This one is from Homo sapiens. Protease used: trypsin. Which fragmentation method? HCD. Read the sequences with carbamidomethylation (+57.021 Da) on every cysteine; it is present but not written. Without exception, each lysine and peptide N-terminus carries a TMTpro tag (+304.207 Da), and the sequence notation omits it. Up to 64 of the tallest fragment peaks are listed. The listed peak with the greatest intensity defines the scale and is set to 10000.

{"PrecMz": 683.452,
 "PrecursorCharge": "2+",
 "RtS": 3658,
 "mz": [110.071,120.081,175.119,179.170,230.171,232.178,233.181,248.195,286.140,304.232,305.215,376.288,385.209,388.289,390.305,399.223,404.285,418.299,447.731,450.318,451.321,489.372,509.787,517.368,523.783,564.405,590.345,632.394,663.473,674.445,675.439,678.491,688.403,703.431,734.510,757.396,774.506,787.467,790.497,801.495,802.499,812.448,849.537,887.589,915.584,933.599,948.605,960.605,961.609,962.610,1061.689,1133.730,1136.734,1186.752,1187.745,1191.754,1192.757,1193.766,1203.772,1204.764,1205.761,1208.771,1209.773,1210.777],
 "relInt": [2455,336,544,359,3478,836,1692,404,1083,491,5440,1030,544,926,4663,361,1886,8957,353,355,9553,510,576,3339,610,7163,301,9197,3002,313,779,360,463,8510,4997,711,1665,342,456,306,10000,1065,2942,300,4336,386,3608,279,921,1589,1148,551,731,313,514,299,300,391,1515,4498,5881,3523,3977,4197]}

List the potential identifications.
IVDAVIK
Match confidence: almost certain, 99%
Runners-up: none

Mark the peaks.
802.499 is b5, 451.321 is y1, 632.394 is b3, 418.299 is b1, 703.431 is b4, 564.405 is y2, 305.215 is whole tag, 734.510 is y4, 390.305 is a1, 915.584 is b6, 948.605 is y6, 517.368 is b2, 663.473 is y3, 849.537 is y5, 774.506 is a5, 286.140 is int VDA, 675.439 is a4, 385.209 is int VDAV, 489.372 is a2, 399.223 is int DAVI, 674.445 is precursor-H2O++, 887.589 is a6

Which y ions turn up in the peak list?
y1, y2, y3, y4, y5 and y6.

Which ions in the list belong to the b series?
b1, b2, b3, b4, b5 and b6.

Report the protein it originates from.
SWI/SNF-related matrix-associated actin-dependent regulator of chromatin subfamily A member 4 (SMARCA4, P51532), residues 1465 to 1471.